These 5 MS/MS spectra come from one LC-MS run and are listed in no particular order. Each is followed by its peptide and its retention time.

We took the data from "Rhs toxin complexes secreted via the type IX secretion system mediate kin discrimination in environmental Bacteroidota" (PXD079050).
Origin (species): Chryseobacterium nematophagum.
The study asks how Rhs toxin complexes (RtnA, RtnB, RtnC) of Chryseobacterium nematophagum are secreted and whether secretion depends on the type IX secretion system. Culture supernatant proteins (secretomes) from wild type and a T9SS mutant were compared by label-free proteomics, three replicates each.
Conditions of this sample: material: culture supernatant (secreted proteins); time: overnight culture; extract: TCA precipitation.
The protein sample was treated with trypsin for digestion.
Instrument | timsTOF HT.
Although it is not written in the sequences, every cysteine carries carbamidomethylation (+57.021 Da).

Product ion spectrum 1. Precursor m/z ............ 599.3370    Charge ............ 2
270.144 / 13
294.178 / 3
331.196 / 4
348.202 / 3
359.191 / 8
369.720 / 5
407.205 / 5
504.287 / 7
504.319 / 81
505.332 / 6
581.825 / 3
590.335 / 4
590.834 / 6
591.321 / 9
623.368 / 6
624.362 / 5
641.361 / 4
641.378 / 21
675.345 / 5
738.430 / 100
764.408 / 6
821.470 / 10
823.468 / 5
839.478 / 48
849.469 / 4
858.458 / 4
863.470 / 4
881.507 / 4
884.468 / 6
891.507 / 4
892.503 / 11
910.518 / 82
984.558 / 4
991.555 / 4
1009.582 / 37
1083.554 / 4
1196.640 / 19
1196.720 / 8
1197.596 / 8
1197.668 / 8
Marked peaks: y2 +FK = 294.178 | y4 +PL = 504.319 | y5 +H = 641.378 | y6 +P = 738.430 | y6++ = 369.720 | y7 +T = 839.478 | y8 +A = 910.518 | y9 +V = 1009.582 | b4 = 359.191 | y7-H2O = 821.470 | y8-H2O = 892.503 | b3-H2O = 270.144 | a4 = 331.196 | prec-H2O++ = 590.335 | prec = 1197.668 | int. HPL = 348.202 | int. ATPH = 407.205 | prec-H2O++ M+1 = 590.834
Possible sequences:
1. STVATPHPLFK	firm, 99%
Eluted at 28.9 min

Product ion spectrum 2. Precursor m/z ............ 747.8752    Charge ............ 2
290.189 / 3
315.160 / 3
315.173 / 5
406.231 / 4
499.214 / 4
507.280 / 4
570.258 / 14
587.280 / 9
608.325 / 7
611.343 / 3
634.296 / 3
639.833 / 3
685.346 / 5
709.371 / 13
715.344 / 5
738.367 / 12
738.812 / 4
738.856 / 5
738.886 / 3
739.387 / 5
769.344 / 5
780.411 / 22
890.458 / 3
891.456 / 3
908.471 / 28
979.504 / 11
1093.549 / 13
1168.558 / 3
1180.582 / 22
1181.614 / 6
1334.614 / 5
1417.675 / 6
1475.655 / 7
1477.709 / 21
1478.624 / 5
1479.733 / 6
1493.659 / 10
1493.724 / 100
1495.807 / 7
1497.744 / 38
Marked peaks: y4 = 406.231 | y5 +T = 507.280 | y6 +T = 608.325 | y7 +T = 709.371 | y8 +A = 780.411 | y9 +Q = 908.471 | y10 +A = 979.504 | y11 +N = 1093.549 | y12 +S = 1180.582 | b6 = 587.280 | b7 +Q = 715.344 | y9-H2O = 890.458 | b5-NH3 = 499.214 | b6-NH3 = 570.258 | b8-NH3 = 769.344 | y9-H2O M+1 = 891.456
Possible sequences:
1. SNISNAQATTTATSK	firm, 99%
Eluted at 18.9 min

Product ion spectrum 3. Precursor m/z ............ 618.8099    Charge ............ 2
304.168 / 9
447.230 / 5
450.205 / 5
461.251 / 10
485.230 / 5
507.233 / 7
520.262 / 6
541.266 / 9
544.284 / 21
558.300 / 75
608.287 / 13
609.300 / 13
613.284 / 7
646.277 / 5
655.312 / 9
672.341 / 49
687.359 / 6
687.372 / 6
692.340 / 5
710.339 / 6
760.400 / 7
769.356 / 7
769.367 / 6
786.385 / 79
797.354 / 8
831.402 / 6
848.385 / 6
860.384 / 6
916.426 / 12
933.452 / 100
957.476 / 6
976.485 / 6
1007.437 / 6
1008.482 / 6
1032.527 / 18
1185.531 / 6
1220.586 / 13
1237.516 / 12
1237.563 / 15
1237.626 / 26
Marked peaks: y4 = 461.251 | y5 +P = 558.300 | y6 +N = 672.341 | y7 +N = 786.385 | y8 +F = 933.452 | y9 +V = 1032.527 | b3 +GFV = 304.168 | y5-NH3 = 541.266 | y6-NH3 = 655.312 | y7-NH3 = 769.356 | y8-NH3 = 916.426
Possible sequences:
1. GFVFNNPNATR	firm, 99%
Eluted at 32.4 min

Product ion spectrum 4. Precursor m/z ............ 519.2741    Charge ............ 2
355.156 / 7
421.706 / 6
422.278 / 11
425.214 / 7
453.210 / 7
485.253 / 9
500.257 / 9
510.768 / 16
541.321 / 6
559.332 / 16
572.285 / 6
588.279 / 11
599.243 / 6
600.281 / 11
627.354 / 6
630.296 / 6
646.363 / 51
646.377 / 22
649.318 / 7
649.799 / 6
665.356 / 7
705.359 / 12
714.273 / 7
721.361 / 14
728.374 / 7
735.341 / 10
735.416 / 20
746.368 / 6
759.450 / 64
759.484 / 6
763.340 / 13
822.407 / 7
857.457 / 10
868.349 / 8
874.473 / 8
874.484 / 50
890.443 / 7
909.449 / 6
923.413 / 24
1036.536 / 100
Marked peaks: y3 +FKK = 422.278 | y4 +H = 559.332 | y5 +S = 646.363 | y6 +L = 759.450 | y7 +D = 874.473 | b6 = 763.340 | y4-H2O = 541.321 | y7-NH3 = 857.457 | a6 = 735.341 | prec-NH3++ = 510.768 | int. DLSH = 453.210 | int. SHFK = 500.257
Possible sequences:
1. YDLSHFKK	firm, 99%
Eluted at 22.8 min

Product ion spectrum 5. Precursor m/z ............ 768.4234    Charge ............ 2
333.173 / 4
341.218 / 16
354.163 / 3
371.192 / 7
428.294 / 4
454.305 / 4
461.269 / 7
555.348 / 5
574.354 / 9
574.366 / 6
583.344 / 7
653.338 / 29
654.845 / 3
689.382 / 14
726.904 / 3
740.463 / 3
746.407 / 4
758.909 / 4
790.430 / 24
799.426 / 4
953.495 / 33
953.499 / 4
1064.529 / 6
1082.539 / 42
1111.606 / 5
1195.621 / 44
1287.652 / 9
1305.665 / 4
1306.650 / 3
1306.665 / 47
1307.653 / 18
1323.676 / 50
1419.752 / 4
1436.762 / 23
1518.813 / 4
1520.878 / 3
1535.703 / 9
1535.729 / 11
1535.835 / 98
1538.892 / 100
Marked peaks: y3 +GEK = 333.173 | y4 +K = 461.269 | y5 +L = 574.354 | y6 +D = 689.382 | y7 +T = 790.430 | y8 +Y = 953.495 | y9 +E = 1082.539 | y10 +L = 1195.621 | y11 +Q = 1323.676 | y12 +I = 1436.762 | b3 +VIQ = 341.218 | b4 +L = 454.305 | b5 +E = 583.344 | b6 +Y = 746.407 | y9-H2O = 1064.529 | y11-H2O = 1305.665 | y11-NH3 = 1306.650 | y11-H2O++ = 653.338 | a5 = 555.348 | prec = 1535.835 | int. QLE = 371.192
Possible sequences:
1. VIQLEYTDLKGEK	firm, 99%
Eluted at 33.5 min